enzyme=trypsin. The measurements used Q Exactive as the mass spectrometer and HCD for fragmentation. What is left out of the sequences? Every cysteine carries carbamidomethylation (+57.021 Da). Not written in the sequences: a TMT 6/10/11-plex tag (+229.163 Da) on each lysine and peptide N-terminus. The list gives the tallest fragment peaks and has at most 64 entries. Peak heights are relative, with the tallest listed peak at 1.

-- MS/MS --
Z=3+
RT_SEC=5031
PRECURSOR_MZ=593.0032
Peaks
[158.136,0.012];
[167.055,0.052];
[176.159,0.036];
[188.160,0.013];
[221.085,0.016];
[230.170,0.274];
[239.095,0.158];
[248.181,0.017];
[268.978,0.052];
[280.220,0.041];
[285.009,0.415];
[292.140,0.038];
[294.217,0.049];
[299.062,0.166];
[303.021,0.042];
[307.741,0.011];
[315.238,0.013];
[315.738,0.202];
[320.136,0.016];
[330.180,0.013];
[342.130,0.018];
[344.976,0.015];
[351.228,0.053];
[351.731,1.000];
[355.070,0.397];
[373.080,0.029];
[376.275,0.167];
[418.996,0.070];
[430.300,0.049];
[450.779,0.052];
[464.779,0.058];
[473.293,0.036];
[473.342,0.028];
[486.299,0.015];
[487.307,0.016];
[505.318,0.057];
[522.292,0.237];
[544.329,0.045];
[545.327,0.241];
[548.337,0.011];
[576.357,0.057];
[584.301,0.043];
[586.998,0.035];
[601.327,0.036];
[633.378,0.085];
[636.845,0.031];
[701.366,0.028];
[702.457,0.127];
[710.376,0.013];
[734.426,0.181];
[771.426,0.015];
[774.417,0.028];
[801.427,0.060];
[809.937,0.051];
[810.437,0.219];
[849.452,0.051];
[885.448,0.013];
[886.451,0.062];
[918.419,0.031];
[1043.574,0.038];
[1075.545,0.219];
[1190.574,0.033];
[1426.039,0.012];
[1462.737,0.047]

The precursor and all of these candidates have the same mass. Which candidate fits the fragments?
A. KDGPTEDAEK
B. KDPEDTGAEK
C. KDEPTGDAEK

Best fit: B
Compare the matched b and y ions: 11 for A, 17 for B and 13 for C.

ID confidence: 99%
Peak assignments: 230.170 (tag ion) | 294.217 (b1++) | 342.130 (internal DPE) | 351.731 (b2++) | 376.275 (y1+) | 464.779 (b4++) | 487.307 (y2-H2O+) | 505.318 (y2+) | 522.292 (b5++) | 576.357 (y3+) | 586.998 (parent-H2O+++) | 601.327 (b7++) | 633.378 (y4+) | 636.845 (b8++) | 701.366 (b9++) | 702.457 (b2+) | 734.426 (y5+) | 849.452 (y6+) | 1043.574 (b5+) | 1075.545 (y8+) | 1190.574 (y9+)